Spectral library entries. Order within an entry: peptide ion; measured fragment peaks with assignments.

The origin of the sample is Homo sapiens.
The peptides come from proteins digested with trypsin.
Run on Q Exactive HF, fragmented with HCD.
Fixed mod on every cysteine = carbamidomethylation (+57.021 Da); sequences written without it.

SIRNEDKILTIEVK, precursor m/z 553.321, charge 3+
115.332	97	?
120.081	999	?
129.068	107	?
129.102	907	y1-H2O
130.066	119	?
130.086	234	y1-NH3
136.076	537	?
147.113	218	y1
149.238	93	?
159.091	292	?
173.128	252	a2
176.019	132	?
177.102	698	?
178.053	214	?
215.140	131	?
217.146	105	?
217.966	462	?
226.117	105	?
244.128	102	?
246.181	197	y2
257.946	164	?
302.949	378	?
319.171	126	?
466.240	135	?
469.758	195	b8-H2O++
478.762	157	b8++
571.572	94	?
589.356	219	y5
600.301	115	b5
640.303	205	?
643.310	120	?
702.440	385	y6
715.333	259	b6
756.424	94	b13++
803.363	94	?
815.529	105	y7
843.424	168	b7
Confidence: almost certain, 99%

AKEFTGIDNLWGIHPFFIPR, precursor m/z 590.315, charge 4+
165.091	31	?
170.060	40	?
171.113	34	int(GI)
175.120	59	y1
177.113	34	?
200.139	90	b2
230.078	92	int(DN)
235.117	31	int(HP)
244.108	62	int(WG)
249.123	29	int(FT)
251.153	42	?
255.145	69	y2-NH3
267.422	28	?
272.172	109	y2
290.161	70	?
291.233	44	?
302.949	196	?
308.173	140	int(GIH)
343.160	39	int(IDN)
360.157	33	?
360.207	52	?
385.254	40	y3
388.726	95	y6++
418.223	58	?
448.250	119	?
449.232	34	?
457.260	184	y7++
457.754	81	?
466.257	56	?
476.245	39	b4
484.216	70	?
494.248	114	int(WGIH)
505.273	30	?
524.793	31	?
532.323	60	y4
542.310	231	y9++
559.286	37	b5-H2O
573.396	75	?
616.307	55	b6-H2O
626.834	85	y10-NH3++
634.318	133	b6
635.348	555	y10++
679.392	72	y5
691.888	67	y11++
719.400	30	?
740.402	50	y12-NH3++
747.393	59	b7
748.897	37	?
749.410	51	?
776.446	999	y6
776.610	39	?
778.445	51	?
797.907	67	y13-NH3++
806.423	56	y13++
862.430	65	b8
913.512	170	y7
914.504	104	?
959.458	35	b9-NH3
976.480	158	b9
1083.607	112	y9
1729.457	24	?
Confidence: almost certain, 99%